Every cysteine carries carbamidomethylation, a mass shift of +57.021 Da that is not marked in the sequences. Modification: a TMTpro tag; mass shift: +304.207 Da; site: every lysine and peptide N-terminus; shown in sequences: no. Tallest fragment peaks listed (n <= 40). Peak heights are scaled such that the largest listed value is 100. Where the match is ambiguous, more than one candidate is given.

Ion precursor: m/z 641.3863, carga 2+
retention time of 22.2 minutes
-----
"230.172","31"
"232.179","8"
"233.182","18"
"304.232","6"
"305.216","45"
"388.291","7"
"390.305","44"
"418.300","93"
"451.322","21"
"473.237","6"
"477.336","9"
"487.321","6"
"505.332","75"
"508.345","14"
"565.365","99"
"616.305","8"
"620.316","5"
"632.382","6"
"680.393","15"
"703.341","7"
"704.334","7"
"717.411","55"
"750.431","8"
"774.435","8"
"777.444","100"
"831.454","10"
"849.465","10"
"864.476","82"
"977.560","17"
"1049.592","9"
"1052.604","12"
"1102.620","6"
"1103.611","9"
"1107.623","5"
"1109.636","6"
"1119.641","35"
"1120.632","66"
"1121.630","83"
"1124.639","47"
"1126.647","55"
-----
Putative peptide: LSPDGGK, 0.95
Modifications: only the fixed ones; Chemical formula: C44[13C]14H98N10[15N]4O17; Calculated mass: 1280.7585 Da; Bonds covered: 6 of 6; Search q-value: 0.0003; Residues whose order the peaks leave open: none
Annotation:
tag ion	305.216
a1+	390.305
b1+	418.300
y1+	451.322
a2+	477.336
b2-H2O+	487.321
b2+	505.332
y2+	508.345
y3+	565.365
precursor-H2O++	632.382
y4+	680.393
b4+	717.411
b5+	774.435
y5+	777.444
b6+	831.454
y6+	864.476

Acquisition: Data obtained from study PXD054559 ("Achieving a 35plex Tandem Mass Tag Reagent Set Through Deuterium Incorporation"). The sample originates from Homo sapiens. Sample conditions: material: cells. Protease: trypsin. Fragmentation was done with HCD.